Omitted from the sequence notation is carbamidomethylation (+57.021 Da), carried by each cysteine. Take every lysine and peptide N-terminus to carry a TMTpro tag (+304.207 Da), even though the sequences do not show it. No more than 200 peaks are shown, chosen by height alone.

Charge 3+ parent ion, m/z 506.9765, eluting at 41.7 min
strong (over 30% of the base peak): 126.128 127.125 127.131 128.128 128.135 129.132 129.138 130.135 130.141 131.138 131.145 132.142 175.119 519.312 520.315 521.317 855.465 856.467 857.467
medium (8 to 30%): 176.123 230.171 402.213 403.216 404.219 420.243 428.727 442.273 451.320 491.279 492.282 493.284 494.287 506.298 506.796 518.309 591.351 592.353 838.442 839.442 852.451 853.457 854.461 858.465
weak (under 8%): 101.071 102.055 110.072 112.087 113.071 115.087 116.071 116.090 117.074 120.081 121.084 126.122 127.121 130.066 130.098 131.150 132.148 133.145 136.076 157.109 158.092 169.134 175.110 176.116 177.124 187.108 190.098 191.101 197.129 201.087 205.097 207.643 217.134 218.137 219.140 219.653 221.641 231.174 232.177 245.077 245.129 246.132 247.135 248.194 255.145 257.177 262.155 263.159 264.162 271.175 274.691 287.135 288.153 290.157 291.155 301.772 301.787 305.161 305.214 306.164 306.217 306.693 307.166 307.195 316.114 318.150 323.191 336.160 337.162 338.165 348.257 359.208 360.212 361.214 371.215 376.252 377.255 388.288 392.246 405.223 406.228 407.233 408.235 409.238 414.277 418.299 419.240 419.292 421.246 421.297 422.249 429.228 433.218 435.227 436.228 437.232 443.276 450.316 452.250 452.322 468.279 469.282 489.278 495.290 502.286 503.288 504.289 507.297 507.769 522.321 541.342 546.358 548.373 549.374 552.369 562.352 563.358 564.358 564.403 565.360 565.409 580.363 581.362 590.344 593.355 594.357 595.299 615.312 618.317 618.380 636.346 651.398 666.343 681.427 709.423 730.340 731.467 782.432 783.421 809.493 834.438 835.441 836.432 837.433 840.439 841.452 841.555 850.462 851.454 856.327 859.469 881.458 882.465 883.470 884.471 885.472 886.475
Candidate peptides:
1. HVAEDVLK, very likely, 90%
PTMs: only the fixed ones | Mass error: +0.9 ppm | Backbone bonds with an ion: 7 of 7 | Neutral mass: 1517.908 Da
What each peak is:
- 451.32: y1
- 564.40: y2
- 442.27: b1
- 221.64: b1^2+
- 541.34: b2
- 271.18: b2^2+
- 306.69: b3^2+
- 371.22: b4^2+
- 428.73: b5^2+
- 838.44: b5-H2O
- 414.28: a1
- 102.06: Imm-E
- 110.07: Imm-H
- 305.21: cleaved tag
- 126.12: tag reporter
- 126.13: tag reporter
- 127.12: tag reporter
- 127.13: tag reporter
- 127.13: tag reporter
- 128.13: tag reporter
- 128.14: tag reporter
- 129.13: tag reporter
- 129.14: tag reporter
- 130.14: tag reporter
- 130.14: tag reporter
- 131.14: tag reporter
- 131.15: tag reporter
- 131.15: tag reporter
- 132.14: tag reporter
- 132.15: tag reporter
- 133.15: tag reporter
- 306.22: cleaved tag isotope
- 307.20: b3^2+ isotope
- 429.23: b5^2+ isotope
- 443.28: b1 isotope
- 452.32: y1 isotope
- 565.41: y2 isotope

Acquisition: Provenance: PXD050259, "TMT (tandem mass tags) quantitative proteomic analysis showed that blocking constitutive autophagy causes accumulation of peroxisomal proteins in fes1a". The sample is from Arabidopsis thaliana. Nine-day-old seedlings were lysed in SDT buffer, digested with trypsin by FASP, and 100 µg peptides per sample were TMT-labelled. The pooled peptides were fractionated and analysed by LC-MS/MS on a Q Exactive HF. Conditions of this sample: material: seedlings; medium: MS solid medium. Proteolytic enzyme: trypsin. The fragmentation method was HCD, and the measurements were made on Q Exactive HF.